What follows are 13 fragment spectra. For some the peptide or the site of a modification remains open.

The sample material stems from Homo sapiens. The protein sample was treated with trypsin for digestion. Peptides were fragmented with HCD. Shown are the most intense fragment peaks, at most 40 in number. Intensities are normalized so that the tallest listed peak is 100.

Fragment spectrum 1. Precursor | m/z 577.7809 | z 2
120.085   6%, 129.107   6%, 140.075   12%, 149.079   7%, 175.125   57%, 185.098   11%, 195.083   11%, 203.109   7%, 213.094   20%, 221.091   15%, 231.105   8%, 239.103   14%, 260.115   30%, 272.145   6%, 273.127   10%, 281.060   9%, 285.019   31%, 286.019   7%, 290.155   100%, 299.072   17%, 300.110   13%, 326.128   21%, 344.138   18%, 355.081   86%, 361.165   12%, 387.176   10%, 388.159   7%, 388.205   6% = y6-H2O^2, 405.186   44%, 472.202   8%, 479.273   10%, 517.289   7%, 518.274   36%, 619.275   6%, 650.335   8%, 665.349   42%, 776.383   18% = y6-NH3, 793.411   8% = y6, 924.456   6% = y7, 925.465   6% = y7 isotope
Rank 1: ETMKFLN[+0.9840]DR
Match confidence: highly likely, 90%
Modified residues: deamidation on N7
Calculated monoisotopic mass: 1153.5438 Da
Share of listed intensity explained: 6%
Bonds covered: 2 of 8
Species: Homo sapiens
Observed mass: 1153.547 Da

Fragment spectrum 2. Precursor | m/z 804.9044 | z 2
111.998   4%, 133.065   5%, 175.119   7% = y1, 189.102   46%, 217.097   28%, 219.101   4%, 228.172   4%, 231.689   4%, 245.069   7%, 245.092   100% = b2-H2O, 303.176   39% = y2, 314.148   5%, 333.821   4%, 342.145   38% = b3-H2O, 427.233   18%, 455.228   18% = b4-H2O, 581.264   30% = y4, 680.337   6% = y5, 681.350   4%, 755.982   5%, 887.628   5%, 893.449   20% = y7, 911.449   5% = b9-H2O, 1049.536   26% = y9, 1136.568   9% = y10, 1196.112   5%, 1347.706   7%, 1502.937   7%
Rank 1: [+42.0106]-YGPLSGVNVVYDQR
Match confidence: almost certain, 99%
Modified residues: acetylation on the N-terminus
Calculated monoisotopic mass: 1607.7944 Da
Share of listed intensity explained: 65%
Bonds covered: 7 of 13
Species: Homo sapiens
Observed mass: 1607.794 Da

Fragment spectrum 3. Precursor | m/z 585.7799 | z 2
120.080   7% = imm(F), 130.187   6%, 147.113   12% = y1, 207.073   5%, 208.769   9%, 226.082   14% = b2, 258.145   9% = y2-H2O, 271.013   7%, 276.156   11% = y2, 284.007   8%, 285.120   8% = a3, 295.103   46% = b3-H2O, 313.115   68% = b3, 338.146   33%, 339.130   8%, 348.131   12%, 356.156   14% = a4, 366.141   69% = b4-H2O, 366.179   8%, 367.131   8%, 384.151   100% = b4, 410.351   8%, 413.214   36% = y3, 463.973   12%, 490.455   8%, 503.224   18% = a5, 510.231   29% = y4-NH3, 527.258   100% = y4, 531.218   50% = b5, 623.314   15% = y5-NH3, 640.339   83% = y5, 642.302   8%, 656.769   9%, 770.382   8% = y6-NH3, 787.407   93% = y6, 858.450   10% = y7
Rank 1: [-17.0265]-QNSAFINHEK
Match confidence: almost certain, 99%
Modified residues: cyclisation to pyroglutamate on the N-terminus
Calculated monoisotopic mass: 1169.5465 Da
Share of listed intensity explained: 84%
Bonds covered: 8 of 9
Species: Homo sapiens
Observed mass: 1169.545 Da

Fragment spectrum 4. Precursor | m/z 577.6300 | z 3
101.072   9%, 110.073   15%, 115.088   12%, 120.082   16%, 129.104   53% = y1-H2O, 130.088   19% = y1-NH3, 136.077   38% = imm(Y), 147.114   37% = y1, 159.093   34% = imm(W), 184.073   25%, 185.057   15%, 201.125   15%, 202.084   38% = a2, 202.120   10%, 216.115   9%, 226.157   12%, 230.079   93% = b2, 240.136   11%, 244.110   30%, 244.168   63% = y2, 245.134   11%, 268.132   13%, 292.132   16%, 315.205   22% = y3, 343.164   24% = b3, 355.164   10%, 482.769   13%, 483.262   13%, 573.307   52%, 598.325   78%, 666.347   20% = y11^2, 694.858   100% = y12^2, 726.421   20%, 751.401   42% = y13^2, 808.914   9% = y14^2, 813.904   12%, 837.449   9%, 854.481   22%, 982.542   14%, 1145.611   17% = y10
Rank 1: NDLGWYQ[+0.9840]QKPGKAPK
Match confidence: about even, 55%
Not ruled out: NDLGWYQQ[+0.9840]KPGKAPK [less likely, 35%]
The site of the modification is ambiguous.
Observed mass: 1729.868 Da

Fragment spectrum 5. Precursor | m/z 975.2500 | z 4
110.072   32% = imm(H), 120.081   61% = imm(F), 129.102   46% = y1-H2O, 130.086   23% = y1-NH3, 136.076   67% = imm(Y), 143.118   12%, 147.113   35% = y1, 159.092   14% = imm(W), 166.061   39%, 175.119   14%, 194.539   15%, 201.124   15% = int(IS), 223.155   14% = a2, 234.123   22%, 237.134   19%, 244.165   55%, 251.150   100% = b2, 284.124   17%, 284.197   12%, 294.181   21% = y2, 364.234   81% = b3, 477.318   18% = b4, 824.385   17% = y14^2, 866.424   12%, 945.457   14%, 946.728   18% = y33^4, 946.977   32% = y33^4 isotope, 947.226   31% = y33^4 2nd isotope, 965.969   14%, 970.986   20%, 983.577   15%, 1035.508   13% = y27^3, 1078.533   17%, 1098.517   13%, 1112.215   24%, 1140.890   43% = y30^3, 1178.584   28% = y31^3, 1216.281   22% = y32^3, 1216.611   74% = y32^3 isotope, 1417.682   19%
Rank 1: IHLISTQSAIPYALRVELEDWNGRTSTADYAMFK at M+1
Match confidence: about even, 55%
Observed mass: 3896.971 Da (M+1 peak)

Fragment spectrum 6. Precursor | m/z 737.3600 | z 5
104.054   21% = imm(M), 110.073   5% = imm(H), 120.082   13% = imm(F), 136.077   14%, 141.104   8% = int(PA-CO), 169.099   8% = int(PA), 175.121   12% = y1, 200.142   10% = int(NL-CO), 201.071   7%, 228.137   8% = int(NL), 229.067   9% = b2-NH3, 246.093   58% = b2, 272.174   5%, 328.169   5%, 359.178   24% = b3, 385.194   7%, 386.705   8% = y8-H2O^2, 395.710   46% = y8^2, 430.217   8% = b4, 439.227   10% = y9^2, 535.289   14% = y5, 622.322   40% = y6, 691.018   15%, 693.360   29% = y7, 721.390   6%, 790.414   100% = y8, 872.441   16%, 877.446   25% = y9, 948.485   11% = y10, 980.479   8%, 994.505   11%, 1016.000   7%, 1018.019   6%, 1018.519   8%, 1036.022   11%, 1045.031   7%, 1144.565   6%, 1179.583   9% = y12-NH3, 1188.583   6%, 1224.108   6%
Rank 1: MNLASEPQEVLHIGSAHNRSAM[+15.9949]PFTASPASSTTAR
Match confidence: highly likely, 90%
Modified residues: oxidation on M22
Calculated monoisotopic mass: 3681.7628 Da
Share of listed intensity explained: 76%
Bonds covered: 10 of 34
Species: Homo sapiens
Observed mass: 3681.764 Da

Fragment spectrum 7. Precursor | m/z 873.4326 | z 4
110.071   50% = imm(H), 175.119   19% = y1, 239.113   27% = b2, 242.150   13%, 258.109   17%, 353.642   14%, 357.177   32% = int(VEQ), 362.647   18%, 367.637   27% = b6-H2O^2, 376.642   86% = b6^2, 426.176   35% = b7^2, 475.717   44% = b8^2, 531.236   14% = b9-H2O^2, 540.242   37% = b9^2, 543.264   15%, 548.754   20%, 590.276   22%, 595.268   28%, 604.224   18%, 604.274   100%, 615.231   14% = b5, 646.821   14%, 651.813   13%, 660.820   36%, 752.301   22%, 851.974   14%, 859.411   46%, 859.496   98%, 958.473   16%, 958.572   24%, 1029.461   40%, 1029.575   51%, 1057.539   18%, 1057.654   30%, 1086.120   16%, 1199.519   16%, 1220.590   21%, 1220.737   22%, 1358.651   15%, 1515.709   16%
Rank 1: HTTC[+57.0215]N[+0.9840]HVVEQLLPTSAWGTHYVVPTLASQSR
Match confidence: about even, 60%
Observed mass: 3489.701 Da

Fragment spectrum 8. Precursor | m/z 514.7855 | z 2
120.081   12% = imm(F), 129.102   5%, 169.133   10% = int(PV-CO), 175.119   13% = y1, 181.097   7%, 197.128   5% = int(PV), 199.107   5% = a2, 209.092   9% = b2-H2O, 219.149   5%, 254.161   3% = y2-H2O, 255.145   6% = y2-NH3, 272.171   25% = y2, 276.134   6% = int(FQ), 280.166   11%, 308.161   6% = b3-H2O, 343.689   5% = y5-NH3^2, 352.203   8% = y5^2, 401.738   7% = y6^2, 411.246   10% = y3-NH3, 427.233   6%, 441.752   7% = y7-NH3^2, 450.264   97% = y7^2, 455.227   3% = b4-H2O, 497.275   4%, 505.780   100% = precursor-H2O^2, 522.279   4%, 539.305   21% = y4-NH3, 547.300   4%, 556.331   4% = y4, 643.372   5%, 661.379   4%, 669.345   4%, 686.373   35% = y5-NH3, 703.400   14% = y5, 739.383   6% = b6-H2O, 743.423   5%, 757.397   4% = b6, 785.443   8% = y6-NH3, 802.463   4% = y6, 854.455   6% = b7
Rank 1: EPVFQRPR
Match confidence: almost certain, 99%
Modified residues: none
Calculated monoisotopic mass: 1027.5563 Da
Share of listed intensity explained: 87%
Bonds covered: 6 of 7
Species: Homo sapiens
Observed mass: 1027.556 Da

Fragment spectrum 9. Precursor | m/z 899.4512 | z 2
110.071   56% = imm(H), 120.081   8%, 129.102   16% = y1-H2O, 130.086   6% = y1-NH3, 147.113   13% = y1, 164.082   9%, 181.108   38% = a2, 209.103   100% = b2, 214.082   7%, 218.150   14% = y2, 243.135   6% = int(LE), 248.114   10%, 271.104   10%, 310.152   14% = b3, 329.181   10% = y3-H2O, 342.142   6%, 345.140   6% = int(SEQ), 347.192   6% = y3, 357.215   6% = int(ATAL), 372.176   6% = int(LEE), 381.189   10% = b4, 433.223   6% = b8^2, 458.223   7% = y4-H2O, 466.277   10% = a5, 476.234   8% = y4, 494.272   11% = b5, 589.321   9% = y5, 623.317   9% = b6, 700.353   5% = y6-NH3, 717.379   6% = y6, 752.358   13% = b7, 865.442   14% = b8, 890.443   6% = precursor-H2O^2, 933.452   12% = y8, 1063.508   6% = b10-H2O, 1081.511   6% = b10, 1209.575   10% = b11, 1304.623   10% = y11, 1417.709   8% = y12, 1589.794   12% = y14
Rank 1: HATALEELSEQLEQ[+0.9840]AK
Match confidence: almost certain, 99%
Modified residues: deamidation on Q14
Calculated monoisotopic mass: 1796.8792 Da
Share of listed intensity explained: 91%
Bonds covered: 13 of 15
Species: Homo sapiens
Observed mass: 1796.888 Da

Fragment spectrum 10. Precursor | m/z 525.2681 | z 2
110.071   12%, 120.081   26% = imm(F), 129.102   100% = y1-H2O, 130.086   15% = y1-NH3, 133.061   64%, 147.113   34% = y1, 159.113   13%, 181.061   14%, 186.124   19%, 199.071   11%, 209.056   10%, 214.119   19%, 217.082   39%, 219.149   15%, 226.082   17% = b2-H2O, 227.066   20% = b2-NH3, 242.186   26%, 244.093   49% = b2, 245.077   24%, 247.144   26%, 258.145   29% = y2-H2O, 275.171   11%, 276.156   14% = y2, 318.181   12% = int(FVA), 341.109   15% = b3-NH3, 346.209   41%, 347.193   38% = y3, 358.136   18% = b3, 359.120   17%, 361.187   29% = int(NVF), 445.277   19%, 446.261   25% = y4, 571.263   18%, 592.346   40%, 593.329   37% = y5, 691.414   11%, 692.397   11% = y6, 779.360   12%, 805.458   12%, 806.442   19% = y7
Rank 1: DQNVFVAQ[+0.9840]K
Match confidence: about even, 50%
Not ruled out: DQN[+0.9840]VFVAQK [about even, 45%]
The site of the modification is ambiguous.
Species: Homo sapiens
Observed mass: 1048.522 Da

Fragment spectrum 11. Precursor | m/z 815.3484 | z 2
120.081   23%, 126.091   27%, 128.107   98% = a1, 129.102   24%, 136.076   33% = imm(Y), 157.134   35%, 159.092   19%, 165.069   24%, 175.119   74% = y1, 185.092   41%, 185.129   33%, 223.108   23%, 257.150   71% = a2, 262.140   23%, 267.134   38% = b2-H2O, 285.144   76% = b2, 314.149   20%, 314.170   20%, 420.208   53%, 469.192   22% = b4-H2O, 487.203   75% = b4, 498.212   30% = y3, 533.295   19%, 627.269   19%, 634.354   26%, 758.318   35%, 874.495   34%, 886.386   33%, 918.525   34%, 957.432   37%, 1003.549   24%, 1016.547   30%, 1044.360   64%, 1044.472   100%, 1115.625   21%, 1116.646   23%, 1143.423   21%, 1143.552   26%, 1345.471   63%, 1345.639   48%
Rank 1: [+42.0106]-LESDVSAQMEYC[+57.0215]R
Match confidence: highly likely, 90%
Modified residues: acetylation on the N-terminus and carbamidomethylation on C12
Calculated monoisotopic mass: 1628.6811 Da
Share of listed intensity explained: 34%
Bonds covered: 4 of 12
Species: Homo sapiens
Observed mass: 1628.682 Da

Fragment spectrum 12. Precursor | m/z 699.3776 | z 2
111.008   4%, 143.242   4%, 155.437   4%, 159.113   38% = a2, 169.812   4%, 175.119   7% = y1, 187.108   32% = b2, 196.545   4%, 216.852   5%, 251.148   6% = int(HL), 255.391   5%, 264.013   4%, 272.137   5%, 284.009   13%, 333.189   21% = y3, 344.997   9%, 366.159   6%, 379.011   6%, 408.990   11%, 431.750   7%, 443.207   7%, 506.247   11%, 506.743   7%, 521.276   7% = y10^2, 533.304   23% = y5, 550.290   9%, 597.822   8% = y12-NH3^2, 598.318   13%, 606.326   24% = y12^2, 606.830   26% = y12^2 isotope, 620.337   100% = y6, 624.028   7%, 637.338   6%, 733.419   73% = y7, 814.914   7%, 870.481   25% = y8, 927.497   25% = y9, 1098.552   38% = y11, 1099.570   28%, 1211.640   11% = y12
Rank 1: SVLGNGHLSSLGTR
Match confidence: almost certain, 99%
Modified residues: none
Calculated monoisotopic mass: 1396.7423 Da
Share of listed intensity explained: 71%
Bonds covered: 10 of 13
Species: Homo sapiens
Observed mass: 1396.741 Da

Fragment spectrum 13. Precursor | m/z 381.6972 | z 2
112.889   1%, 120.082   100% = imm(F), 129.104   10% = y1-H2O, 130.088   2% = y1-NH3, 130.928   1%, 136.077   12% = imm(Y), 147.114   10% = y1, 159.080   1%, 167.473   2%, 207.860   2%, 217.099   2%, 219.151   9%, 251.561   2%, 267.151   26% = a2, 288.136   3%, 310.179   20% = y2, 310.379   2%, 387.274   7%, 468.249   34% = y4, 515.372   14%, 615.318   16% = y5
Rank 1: FFSAYK
Match confidence: highly likely, 95%
Modified residues: none
Calculated monoisotopic mass: 761.3748 Da
Share of listed intensity explained: 83%
Bonds covered: 4 of 5
Species: Homo sapiens
Observed mass: 761.380 Da